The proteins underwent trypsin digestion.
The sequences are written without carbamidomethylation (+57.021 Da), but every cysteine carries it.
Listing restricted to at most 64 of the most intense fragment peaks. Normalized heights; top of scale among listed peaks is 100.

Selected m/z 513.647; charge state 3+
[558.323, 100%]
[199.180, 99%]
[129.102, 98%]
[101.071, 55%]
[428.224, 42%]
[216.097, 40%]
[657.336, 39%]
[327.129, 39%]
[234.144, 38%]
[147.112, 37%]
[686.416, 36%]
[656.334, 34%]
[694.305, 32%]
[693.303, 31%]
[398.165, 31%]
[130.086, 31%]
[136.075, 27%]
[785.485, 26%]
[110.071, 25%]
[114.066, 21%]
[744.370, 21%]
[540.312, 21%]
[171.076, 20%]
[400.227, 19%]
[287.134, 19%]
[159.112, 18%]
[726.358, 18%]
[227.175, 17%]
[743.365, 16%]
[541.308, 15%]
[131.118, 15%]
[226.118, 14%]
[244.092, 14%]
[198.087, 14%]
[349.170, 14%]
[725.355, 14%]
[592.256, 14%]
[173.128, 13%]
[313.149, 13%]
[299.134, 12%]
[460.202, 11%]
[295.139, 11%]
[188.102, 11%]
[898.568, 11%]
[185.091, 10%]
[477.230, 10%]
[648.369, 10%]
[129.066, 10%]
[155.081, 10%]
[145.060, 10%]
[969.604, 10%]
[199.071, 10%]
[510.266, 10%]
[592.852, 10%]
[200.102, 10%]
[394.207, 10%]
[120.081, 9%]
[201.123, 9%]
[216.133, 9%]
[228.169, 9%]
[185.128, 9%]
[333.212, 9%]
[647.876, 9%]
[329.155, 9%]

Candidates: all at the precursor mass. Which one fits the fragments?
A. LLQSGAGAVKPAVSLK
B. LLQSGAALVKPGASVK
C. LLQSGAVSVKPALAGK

LLQSGAALVKPGASVK, option B.

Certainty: very high, 98%
Fragment ions: 558.323 y6; 199.180 a2; 129.102 y1-H2O; 101.071 immonium Q; 216.097 SGA internal; 147.112 y1; 686.416 y7; 130.086 y1-NH3; 785.485 y8; 540.312 y6-H2O; 287.134 SGAA internal; 227.175 b2; 226.118 PGA internal; 198.087 SGA-H2O internal; 313.149 PGAS internal; 898.568 y9; 648.369 y14-NH3 2+; 969.604 y10; 592.852 y13 2+; 200.102 GAA internal; 228.169 y2-H2O; 333.212 y3; 647.876 y14-H2O 2+